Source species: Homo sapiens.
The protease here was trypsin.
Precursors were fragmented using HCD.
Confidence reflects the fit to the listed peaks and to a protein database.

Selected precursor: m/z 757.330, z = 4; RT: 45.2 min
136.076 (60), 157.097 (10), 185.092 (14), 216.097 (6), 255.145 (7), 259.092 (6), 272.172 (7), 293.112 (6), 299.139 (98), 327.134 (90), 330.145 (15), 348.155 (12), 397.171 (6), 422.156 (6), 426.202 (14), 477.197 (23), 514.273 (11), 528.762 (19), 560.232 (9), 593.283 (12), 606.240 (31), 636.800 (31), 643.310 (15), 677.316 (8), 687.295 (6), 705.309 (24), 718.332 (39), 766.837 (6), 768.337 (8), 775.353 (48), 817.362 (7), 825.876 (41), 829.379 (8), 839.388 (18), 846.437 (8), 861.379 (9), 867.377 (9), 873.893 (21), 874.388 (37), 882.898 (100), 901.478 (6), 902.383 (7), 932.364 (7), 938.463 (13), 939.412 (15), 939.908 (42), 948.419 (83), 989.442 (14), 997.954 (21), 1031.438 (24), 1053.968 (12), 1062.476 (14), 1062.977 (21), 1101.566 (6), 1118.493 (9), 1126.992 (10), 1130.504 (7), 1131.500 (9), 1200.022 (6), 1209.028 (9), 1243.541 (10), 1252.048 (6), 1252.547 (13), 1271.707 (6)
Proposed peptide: YYVPSYEEVMNTNYSEARGEEQNPR at M+1 (high)
Modifications: none
Matched intensity: 90%
Bond coverage: 18 of 24
From protein: Transmembrane protein 51 (TMEM51, Q9NW97)
Species: Homo sapiens
Observed mass: 3025.291 Da (M+1 peak)
Matched peaks: 272.172 -> y2, 514.273 -> y4, 643.310 -> y5, 829.379 -> y7, 528.762 -> y9^2, 593.283 -> y10^2, 636.800 -> y11^2, 718.332 -> y12^2, 775.353 -> y13^2, 825.876 -> y14^2, 882.898 -> y15^2, 948.419 -> y16^2, 997.954 -> y17^2, 1062.476 -> y18^2, 1126.992 -> y19^2, 1252.048 -> y21^2, 867.377 -> y22^3, 327.134 -> b2, 426.202 -> b3, 1031.438 -> b8, 1130.504 -> b9, 255.145 -> y2-NH3, 766.837 -> y13-NH3^2, 817.362 -> y14-NH3^2, 873.893 -> y15-H2O^2, 874.388 -> y15-NH3^2, 939.412 -> y16-H2O^2, 939.908 -> y16-NH3^2, 989.442 -> y17-NH3^2, 1053.968 -> y18-NH3^2, 1200.022 -> y20-NH3^2, 1243.541 -> b10-H2O, 1118.493 -> b19-H2O^2, 299.139 -> a2, 157.097 -> int. PS-CO, 185.092 -> int. PS, 216.097 -> int. NT, 259.092 -> int. EE, 293.112 -> int. YE, 330.145 -> int. PSY-H2O, 348.155 -> int. PSY, 422.156 -> int. YEE, 477.197 -> int. PSYE, 606.240 -> int. PSYEE, 705.309 -> int. PSYEEV, 136.076 -> immonium Y, 1062.977 -> y18^2 13C, 1131.500 -> b9 13C, 1252.547 -> y21^2 13C